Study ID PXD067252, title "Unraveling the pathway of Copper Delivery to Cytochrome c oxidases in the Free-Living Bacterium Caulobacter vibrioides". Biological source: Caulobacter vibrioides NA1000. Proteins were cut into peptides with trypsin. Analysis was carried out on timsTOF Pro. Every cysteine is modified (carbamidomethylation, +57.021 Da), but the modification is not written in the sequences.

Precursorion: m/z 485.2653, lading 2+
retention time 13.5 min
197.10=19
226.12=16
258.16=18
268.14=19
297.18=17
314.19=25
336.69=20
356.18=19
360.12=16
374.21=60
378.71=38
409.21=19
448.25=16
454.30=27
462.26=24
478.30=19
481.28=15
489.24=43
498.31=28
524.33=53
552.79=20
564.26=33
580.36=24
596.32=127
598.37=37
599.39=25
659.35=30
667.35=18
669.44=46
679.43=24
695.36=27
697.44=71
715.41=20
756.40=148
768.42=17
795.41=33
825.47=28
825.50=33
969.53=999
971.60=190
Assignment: GRPGLDAQR, very high, 99%
PTMs: none | Elemental formula: C39H68N16O13 | Precursor error: +0.9 ppm | Matched intensity: 63% | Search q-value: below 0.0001 | Observed mass: 968.516 Da
Fragment matches: precursor at 969.53; y7 at 756.40; b6 at 596.32; y3 at 374.21; y4 at 489.24; y7^2+ at 378.71; b8 at 795.41; y6 at 659.35; b2-NH3 at 197.10; b7 at 667.35; y8-NH3^2+ at 448.25; b5 at 481.28